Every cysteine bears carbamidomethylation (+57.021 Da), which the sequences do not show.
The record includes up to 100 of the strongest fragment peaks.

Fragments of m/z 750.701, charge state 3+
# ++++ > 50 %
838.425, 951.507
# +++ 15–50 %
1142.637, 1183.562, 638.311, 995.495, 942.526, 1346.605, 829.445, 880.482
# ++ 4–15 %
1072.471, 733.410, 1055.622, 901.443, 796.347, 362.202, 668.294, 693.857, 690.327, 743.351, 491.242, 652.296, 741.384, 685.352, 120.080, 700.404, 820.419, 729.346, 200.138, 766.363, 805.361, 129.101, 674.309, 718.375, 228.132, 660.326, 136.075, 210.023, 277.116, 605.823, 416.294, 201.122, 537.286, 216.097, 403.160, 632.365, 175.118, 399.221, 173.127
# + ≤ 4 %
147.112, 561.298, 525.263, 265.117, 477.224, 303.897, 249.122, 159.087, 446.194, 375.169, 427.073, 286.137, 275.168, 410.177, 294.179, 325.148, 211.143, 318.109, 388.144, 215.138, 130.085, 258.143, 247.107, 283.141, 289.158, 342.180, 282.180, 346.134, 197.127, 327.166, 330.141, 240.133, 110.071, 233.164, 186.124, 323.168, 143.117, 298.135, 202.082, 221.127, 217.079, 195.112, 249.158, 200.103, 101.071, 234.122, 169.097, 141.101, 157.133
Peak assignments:
mz,ion
838.425,y7
951.507,y8
638.311,y5
796.347,b8-NH3
362.202,y3
668.294,b7-NH3
491.242,y4
120.080,F immonium
820.419,y7-H2O
200.138,a2
129.101,y1-H2O
228.132,b2
147.112,y1
275.168,y2
325.148,b3-NH3
388.144,internal-GSEN
130.085,y1-NH3
258.143,y2-NH3
330.141,internal-NSQ
101.071,Q immonium
What it could be:
* NLNSQGAQGSENVISLFESQK, probability 90%
Calculated monoisotopic mass: 2249.0924 Da; Matched intensity: 39%; Cleavages seen: 8 of 20; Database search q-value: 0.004; Order not fixed by the main ion series: N1-L2, N3-V13, S15-L16

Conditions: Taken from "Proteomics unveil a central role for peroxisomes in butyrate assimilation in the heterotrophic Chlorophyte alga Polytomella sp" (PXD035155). The analysed material came from Polytomella sp. SAG 198.80. Total cell proteins stacked in 12% SDS-PAGE, in-gel trypsin digestion; nanoLC-MS/MS on Ultimate 3000 RSLCnano with C18 column (80 min gradient) and Q Exactive HF; label-free MS1 quantification. The sample: strain: SAG 198.80; material: cells; medium: HAP medium with acetate (1 gC/L); time: exponential growth phase. Protease used: trypsin. Instrument for these spectra: Q Exactive HF.